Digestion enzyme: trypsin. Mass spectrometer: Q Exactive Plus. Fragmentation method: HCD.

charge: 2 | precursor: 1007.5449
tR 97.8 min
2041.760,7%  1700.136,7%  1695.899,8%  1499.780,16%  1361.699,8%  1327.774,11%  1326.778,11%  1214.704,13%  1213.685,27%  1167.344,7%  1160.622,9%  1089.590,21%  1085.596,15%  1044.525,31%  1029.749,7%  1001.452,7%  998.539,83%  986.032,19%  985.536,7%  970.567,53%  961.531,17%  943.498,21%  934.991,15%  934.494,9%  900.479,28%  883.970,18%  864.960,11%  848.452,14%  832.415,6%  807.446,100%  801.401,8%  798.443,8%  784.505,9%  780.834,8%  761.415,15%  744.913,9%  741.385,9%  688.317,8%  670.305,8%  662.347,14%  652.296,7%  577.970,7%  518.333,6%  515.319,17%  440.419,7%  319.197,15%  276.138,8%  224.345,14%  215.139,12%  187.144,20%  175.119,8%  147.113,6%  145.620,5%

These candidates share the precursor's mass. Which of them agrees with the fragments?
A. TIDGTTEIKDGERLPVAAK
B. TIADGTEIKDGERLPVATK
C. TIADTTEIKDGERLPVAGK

Which one? B, TIADGTEIKDGERLPVATK.

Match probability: 0.99
Marked peaks:
147.113	y1
187.144	a2
215.139	b2
319.197	y3
515.319	y5
670.305	b7-H2O
688.317	b7
741.385	b14-H2O^2
784.505	y7
798.443	y15-H2O^2
801.401	b8
807.446	y15^2
848.452	b16^2
864.960	y16^2
883.970	b17^2
900.479	y17^2
934.494	b18^2
934.991	b18^2 iso1
970.567	y9
998.539	prec-H2O^2
1044.525	b10
1085.596	y10
1213.685	y11
1326.778	y12
1327.774	y12 iso1
1499.780	b14
1695.899	b16